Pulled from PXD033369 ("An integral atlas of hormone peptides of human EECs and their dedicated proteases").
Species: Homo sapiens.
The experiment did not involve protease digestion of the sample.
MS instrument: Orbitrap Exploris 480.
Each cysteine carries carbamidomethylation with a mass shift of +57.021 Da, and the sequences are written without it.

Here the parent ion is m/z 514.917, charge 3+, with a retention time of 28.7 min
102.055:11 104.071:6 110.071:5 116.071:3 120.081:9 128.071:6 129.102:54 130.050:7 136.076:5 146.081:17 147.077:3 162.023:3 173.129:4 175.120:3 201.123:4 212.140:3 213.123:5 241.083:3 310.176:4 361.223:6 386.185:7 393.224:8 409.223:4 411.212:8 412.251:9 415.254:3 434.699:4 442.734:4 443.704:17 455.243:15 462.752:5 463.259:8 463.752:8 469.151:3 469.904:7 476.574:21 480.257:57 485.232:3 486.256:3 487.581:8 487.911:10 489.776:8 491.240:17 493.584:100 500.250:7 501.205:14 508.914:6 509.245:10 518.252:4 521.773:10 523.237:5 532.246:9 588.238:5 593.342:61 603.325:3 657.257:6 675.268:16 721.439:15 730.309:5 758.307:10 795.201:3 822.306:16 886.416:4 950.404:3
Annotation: y3+ +FRA at 393.224 | y4+ +S at 480.257 | y5+ +L at 593.342 | y6+ +K at 721.439 | y6++ at 361.223 | y9++ +SSM[Oxidation] at 521.773 | y12+++ +NRD at 476.574 | b3+ +DNR at 386.185 | b4+ +D at 501.205 | b5+ +S at 588.238 | b6+ +S at 675.268 | b7+ +M[Oxidation] at 822.306 | b8+ +K at 950.404 | b9++ +L at 532.246 | y9-CH4SO++ at 489.776 | b6-H2O+ at 657.257 | b7-CH4SO+ at 758.307 | b9-H2O++ at 523.237 | prec-CH4SO+++ at 493.584 | prec-H2O+++ at 508.914 | prec-NH3+++ at 509.245 | imm. F at 120.081
What it could be:
* DNRDSSM[Oxidation]KLSFRA (confident)
Modified residues: oxidation on M7; Molecular formula: C62H103N21O23S; Theoretical neutral mass: 1541.7256 Da; Protein: Chromogranin-A (CHGA, P10645); Measured neutral mass: 1541.729 Da